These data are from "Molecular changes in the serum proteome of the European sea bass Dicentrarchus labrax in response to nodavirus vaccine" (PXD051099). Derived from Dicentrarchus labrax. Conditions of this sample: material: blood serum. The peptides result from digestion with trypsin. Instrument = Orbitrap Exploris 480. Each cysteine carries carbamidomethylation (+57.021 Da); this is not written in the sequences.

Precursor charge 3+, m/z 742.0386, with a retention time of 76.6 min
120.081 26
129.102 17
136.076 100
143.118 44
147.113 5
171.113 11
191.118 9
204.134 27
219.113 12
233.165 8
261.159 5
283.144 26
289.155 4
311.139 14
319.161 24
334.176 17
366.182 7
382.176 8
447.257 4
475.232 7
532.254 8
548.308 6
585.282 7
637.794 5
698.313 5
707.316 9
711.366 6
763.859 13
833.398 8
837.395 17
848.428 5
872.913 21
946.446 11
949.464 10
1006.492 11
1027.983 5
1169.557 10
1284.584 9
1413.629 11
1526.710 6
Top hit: NDTKEVYVVETLGMIGPAKC
Probability correct: 60%
Measured neutral mass: 2223.094 Da
Marked peaks:
475.232 y4
532.254 y5 +G
833.398 y8 +GMI
949.464 b8
136.076 immonium Y